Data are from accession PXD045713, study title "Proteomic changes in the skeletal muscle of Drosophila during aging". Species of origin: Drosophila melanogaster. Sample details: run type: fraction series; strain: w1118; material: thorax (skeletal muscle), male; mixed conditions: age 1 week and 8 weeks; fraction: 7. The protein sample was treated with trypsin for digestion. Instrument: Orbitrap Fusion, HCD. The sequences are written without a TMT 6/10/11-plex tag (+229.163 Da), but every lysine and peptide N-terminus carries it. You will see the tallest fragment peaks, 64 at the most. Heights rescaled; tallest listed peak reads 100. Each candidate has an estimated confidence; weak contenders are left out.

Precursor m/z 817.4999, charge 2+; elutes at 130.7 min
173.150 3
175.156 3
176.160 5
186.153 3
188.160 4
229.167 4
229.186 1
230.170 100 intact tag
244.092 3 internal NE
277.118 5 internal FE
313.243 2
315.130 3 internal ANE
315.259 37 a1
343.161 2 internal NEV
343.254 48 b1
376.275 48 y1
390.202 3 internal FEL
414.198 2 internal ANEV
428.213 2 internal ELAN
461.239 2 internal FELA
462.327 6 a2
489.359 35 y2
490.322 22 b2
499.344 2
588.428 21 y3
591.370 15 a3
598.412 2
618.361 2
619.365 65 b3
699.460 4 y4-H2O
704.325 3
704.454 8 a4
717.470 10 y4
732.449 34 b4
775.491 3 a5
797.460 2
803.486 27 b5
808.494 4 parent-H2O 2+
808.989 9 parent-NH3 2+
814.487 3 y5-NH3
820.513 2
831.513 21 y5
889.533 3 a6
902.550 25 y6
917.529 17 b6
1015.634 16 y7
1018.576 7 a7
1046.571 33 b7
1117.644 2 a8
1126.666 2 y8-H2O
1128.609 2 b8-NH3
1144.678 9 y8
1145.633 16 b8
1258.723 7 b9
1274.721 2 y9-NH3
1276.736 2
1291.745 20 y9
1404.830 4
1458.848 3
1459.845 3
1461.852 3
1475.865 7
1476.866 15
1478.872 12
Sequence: IFELANEVLK (0.99)
Modifications: only the fixed ones
Elemental formula: C71[13C]8H130N14[15N]2O20
Monoisotopic mass: 1632.9856 Da
Precursor error: -0.2 ppm
Share of listed intensity explained: 89%
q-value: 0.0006
From protein: Probable malonyl-CoA-acyl carrier protein transacylase, mitochondrial (beg, Q8T3L6)
Residues: 95-104
Order taken from the database: none